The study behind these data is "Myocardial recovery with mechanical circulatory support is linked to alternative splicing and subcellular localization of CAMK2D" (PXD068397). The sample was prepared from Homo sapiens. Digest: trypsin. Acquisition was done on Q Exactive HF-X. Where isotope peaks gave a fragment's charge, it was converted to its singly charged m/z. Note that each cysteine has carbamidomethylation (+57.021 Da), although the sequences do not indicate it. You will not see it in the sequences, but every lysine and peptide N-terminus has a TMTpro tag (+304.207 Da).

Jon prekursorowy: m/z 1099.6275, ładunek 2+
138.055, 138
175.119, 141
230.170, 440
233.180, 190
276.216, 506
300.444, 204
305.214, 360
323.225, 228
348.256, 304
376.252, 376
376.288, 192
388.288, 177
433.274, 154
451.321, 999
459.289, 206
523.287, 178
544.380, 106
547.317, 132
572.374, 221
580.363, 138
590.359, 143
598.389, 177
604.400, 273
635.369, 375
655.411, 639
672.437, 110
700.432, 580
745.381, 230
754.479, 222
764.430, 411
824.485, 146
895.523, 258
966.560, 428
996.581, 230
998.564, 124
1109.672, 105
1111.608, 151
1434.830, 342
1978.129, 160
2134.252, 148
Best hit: AM[Oxidation]LQPLLDNQVGFK (prob. 99%)
Mods: oxidation on M2; Calculated monoisotopic mass: 2197.2426 Da; Mass error: -1.0 ppm; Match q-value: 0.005; Peptide ends: one end was not made by the enzyme
Labelled peaks: 305.214 whole tag, 348.256 a1+, 376.252 b1+, 451.321 y1+, 459.289 b2-CH4SO+, 523.287 b2+, 572.374 b3-CH4SO+, 598.389 y2+, 655.411 y3+, 700.432 b4-CH4SO+, 754.479 y4+, 764.430 b4+, 996.581 y6+, 1111.608 y7+, 1434.830 y10+